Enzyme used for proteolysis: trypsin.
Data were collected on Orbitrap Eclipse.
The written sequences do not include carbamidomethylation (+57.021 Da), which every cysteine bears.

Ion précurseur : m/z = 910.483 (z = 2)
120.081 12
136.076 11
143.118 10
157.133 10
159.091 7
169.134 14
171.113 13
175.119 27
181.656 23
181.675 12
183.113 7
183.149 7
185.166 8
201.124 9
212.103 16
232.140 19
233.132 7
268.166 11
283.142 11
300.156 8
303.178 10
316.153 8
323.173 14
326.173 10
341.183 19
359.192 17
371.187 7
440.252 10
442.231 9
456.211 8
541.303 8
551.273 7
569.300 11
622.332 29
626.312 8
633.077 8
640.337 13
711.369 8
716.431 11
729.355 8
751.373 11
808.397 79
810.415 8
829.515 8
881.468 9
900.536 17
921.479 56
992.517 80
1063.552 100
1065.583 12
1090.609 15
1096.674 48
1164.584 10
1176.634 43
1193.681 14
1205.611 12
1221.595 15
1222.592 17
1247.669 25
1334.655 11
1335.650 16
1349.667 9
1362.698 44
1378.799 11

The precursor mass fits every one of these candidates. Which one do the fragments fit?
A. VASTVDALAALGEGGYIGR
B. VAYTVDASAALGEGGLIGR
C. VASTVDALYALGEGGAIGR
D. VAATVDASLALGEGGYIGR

A.

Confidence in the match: high, 99%
Ion assignments: 136.076 -> immonium Y | 143.118 -> a2 | 171.113 -> b2 | 175.119 -> y1 | 183.113 -> TV-H2O internal | 201.124 -> TV internal | 232.140 -> y2 | 300.156 -> DAL internal | 316.153 -> TVD internal | 341.183 -> b4-H2O | 359.192 -> b4 | 440.252 -> b5-H2O | 622.332 -> y6 | 626.312 -> b7-H2O | 751.373 -> y7 | 808.397 -> y8 | 881.468 -> b10-H2O | 921.479 -> y9 | 992.517 -> y10 | 1063.552 -> y11 | 1176.634 -> y12 | 1247.669 -> y13 | 1362.698 -> y14